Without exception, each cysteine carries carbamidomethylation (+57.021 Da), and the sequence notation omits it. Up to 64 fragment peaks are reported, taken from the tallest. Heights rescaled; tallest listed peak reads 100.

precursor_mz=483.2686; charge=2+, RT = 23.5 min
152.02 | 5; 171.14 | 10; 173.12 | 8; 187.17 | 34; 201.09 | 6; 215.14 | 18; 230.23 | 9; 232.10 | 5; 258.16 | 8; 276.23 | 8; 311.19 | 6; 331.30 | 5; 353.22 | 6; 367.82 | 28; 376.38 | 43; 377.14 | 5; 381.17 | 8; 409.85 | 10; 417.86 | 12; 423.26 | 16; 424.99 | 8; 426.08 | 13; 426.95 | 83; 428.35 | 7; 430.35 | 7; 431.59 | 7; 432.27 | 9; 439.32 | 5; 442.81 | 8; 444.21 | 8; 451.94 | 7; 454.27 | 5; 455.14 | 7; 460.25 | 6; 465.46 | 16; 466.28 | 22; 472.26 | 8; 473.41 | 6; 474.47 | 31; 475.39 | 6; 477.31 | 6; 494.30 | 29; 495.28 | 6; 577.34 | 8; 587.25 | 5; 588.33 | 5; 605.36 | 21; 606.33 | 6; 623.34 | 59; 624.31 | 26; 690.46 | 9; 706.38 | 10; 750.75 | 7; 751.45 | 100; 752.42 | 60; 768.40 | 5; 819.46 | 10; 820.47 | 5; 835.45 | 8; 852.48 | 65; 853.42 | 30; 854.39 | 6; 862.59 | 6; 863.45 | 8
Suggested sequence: LTKEAFEK, probability 99%
Mods: none
Chemical formula: C44H72N10O14
Calculated monoisotopic mass: 964.5229 Da
Matched intensity: 69%
Bond coverage: 7 of 7
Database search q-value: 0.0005
Neutral mass: 964.523 Da
Peak assignments:
276.23 y2
423.26 y3
494.30 y4
623.34 y5
751.45 y6
376.38 y6^2+
852.48 y7
426.95 y7^2+
215.14 b2
472.26 b4
690.46 b6
819.46 b7
258.16 y2-18
477.31 y4-17
605.36 y5-18
835.45 y7-17
417.86 y7-18^2+
454.27 b4-18
187.17 a2
474.47 precursor-18^2+
495.28 y4 M+1
624.31 y5 M+1
752.42 y6 M+1
820.47 b7 M+1
853.42 y7 M+1

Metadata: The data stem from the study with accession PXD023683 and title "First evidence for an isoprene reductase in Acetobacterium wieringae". An anaerobic enrichment culture dominated by Acetobacterium wieringae (with a minor Comamonas sp.) was grown on H2/bicarbonate with or without isoprene to find proteins involved in isoprene reduction to methylbutene. Label-free comparative metaproteomics of replicate cultures from both conditions was combined with metagenome-assembled genomes. Conditions of this sample: organism: enrichment culture (Acetobacterium wieringae and Comamonas sp.); material: cells; medium: H2/bicarbonate minimal medium; treatment: isoprene; time: 10 days. The sample was digested using trypsin. Instrument: Orbitrap Fusion Lumos (fragmentation by HCD). Fragments were measured at unit resolution, so match them within 0.5 m/z.